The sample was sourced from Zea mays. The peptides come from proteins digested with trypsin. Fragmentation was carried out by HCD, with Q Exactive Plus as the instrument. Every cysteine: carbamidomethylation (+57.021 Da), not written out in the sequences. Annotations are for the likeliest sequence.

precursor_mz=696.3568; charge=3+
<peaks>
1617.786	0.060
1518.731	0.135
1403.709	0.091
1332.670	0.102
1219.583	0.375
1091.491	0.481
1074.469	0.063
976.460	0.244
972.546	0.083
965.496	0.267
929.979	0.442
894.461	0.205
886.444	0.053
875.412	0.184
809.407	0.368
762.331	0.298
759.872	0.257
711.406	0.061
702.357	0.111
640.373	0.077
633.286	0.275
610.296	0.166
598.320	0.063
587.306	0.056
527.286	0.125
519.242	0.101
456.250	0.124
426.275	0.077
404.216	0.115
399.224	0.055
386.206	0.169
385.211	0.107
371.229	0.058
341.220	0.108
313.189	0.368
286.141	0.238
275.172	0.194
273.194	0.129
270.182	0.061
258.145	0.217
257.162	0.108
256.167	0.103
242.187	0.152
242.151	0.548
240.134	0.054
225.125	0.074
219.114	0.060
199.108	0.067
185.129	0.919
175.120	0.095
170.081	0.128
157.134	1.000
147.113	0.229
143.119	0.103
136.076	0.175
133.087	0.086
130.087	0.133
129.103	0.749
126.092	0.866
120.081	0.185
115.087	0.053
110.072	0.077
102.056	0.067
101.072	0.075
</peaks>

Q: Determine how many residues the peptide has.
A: Length: 18 residues.

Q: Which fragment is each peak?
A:
  101.07 Q immonium
  102.06 E immonium
  129.10 y1-H2O
  130.09 y1-NH3
  147.11 y1
  157.13 a2
  185.13 b2
  242.19 internal IK
  256.17 b3
  257.16 y2-H2O
  258.15 y2-NH3
  275.17 y2
  286.14 internal AK(+86.00)
  385.21 internal AK(+86.00)V
  386.21 y3-H2O
  399.22 internal VDAI
  404.22 y3
  456.25 internal AAK(+86.00)V
  519.24 y4
  598.32 b11-NH3^2
  610.30 y10^2
  633.29 y5
  702.36 y12^2
  759.87 y13^2
  762.33 y6
  809.41 y14^2
  875.41 y7
  976.46 y8
  1074.47 y9-NH3
  1091.49 y9
  1219.58 y10
  1332.67 y11
  1403.71 y12
  1518.73 y13

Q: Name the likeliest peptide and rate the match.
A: {"LAAK(+86.00)VDAIKDTLENDEQK": "99%"}

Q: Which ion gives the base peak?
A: The peak at m/z 157.134 is a2: the first 2 residues (LA), charge 1+, minus CO.

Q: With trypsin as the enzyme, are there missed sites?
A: The chain stayed uncut after K9, which makes 1.